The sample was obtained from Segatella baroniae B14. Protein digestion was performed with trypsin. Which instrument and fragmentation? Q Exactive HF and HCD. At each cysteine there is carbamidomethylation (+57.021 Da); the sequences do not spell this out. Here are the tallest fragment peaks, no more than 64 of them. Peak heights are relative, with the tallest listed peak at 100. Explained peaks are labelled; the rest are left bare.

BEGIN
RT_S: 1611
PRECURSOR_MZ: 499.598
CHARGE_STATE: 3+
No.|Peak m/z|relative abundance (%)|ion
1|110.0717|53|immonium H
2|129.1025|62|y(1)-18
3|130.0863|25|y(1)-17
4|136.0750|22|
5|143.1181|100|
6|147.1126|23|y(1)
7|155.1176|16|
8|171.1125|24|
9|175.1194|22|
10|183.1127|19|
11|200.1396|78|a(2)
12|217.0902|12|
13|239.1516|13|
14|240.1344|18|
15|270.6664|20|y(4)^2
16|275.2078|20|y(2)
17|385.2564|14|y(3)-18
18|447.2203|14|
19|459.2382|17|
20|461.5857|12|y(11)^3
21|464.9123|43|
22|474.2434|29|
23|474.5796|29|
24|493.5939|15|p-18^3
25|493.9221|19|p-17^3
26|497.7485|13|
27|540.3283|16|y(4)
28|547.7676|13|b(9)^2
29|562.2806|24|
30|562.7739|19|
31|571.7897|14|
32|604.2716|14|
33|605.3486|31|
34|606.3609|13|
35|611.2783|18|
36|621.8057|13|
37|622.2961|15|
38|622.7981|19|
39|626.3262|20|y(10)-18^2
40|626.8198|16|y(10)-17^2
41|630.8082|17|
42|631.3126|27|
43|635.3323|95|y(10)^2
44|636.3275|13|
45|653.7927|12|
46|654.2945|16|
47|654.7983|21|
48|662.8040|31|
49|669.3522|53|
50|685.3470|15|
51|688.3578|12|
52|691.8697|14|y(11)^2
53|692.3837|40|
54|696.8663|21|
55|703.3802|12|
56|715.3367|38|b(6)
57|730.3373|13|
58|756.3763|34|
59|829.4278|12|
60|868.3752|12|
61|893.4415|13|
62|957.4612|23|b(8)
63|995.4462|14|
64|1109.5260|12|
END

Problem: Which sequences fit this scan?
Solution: NISREDLEHQKK (confidence 99%)